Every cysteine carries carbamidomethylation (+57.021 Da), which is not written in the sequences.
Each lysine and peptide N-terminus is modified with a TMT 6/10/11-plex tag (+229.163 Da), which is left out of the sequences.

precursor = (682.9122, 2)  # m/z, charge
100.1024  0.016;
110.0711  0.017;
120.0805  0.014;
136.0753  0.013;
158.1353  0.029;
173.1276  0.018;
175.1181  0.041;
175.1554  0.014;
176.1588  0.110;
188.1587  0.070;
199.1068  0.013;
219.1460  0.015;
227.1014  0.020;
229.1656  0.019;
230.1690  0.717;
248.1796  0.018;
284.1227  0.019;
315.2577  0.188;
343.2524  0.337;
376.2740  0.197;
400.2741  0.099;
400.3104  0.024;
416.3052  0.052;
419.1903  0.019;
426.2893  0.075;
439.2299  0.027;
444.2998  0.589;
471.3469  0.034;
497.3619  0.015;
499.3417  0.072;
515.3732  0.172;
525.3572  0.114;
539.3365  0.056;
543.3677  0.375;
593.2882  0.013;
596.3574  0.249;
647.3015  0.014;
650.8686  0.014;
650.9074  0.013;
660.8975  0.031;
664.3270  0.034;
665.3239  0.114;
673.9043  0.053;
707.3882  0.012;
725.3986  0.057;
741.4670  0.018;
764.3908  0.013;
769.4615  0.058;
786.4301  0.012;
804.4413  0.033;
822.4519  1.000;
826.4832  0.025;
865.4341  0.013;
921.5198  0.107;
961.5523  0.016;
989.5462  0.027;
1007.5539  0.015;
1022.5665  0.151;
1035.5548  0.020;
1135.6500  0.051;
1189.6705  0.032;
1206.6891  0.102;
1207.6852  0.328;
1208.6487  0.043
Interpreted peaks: y1 (376.2740) | y2 (539.3365) | y3 (596.3574) | y4 (725.3986) | y5 (822.4519) | y6 (921.5198) | y7 (1022.5665) | b1 (343.2524) | b2 (444.2998) | b3 (543.3677) | b5 (769.4615) | b6 (826.4832) | b7 (989.5462) | y4-H2O (707.3882) | y5-H2O (804.4413) | b2-H2O (426.2893) | b3-H2O (525.3572) | a1 (315.2577) | a2 (416.3052) | a3 (515.3732) | a5 (741.4670) | a7 (961.5523) | precursor-H2O++ (673.9043) | internal PE-CO (199.1068) | internal PE (227.1014) | internal PEG (284.1227) | immonium Y (136.0753) | tag ion (230.1690)
Call: LTVPEGYK (99%)
Chemical formula: C58[13C]8H107N11[15N]2O17
Precursor error: -1.4 ppm
Explained intensity: 76%
Neutral mass: 1363.810 Da
Order taken from the database: none

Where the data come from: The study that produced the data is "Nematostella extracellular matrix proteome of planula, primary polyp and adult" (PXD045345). The sample was obtained from Nematostella vectensis. The sample: material: decellularized mesoglea (extracellular matrix). Proteins were digested with trypsin. Measurements were performed with Q Exactive as the instrument.